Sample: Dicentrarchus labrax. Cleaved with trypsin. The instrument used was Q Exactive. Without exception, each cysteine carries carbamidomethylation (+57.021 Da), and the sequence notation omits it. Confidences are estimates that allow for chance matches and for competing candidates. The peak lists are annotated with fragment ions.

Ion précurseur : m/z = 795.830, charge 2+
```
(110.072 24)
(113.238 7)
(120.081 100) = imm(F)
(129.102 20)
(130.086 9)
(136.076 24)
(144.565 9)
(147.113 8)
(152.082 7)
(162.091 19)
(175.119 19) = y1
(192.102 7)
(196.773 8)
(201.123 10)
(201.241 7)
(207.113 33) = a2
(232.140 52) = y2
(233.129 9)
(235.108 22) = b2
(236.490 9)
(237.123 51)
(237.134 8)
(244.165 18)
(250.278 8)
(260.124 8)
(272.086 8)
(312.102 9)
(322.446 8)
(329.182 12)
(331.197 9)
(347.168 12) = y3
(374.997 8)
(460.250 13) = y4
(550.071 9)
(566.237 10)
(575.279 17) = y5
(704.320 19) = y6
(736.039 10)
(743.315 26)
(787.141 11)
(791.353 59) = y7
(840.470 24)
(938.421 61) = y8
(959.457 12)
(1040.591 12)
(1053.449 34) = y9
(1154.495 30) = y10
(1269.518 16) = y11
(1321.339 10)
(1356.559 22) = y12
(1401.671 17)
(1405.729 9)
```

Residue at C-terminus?
Arginine, i.e. R.

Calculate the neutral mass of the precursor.
Computed: 1589.645 Da. Method: (m/z − 1.00728) × 2.

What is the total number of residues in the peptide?
Peptide length = 14 residues.

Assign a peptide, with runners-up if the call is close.
FSSDTDFSEDLDGR (0.99)

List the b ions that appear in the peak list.
b2.